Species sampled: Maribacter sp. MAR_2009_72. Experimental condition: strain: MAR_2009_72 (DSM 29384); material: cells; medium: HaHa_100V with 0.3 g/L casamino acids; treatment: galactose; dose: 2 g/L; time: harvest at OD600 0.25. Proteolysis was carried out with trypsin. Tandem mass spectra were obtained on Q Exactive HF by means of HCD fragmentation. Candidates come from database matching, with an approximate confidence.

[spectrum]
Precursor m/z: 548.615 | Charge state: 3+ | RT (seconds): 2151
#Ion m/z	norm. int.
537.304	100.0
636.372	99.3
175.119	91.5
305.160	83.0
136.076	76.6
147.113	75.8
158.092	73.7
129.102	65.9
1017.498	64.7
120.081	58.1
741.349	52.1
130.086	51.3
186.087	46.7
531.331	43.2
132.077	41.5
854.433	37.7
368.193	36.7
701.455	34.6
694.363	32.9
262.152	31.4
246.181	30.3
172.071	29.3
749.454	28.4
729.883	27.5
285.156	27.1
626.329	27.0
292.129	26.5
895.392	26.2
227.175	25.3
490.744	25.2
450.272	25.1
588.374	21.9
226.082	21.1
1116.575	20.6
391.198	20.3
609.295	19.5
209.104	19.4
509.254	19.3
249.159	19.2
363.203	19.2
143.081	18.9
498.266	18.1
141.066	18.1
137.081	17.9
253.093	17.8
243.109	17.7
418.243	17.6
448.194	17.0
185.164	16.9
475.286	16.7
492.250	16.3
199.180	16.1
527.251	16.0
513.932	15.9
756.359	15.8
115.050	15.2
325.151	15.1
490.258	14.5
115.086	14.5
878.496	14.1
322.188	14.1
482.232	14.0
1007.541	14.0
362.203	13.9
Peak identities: Imm-F 120.08 | y1-H2O 129.10 | y1-NH3 130.09 | y1 147.11 | a2 158.09 | b2 186.09 | y2 246.18 | internal-SGF 292.13 | internal-VSGF 391.20 | b8++ 448.19 | y4 450.27 | y5 537.30 | y6 636.37 | y12++ 694.36 | y13++ 729.88 | y7 749.45 | y8 878.50 | b8 895.39 | y9 1007.54
Peptide candidates:
1. NAAHDKEEIVSGFVK (0.99)
Chemical formula: C72H114N20O24 | Intensity explained: 40% | Bonds covered: 10 of 14 | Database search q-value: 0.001 | Measured neutral mass: 1642.823 Da | Specificity: one end was not made by the enzyme | Order not shown by the fragments: N1-A2, H4-K6, G12-F13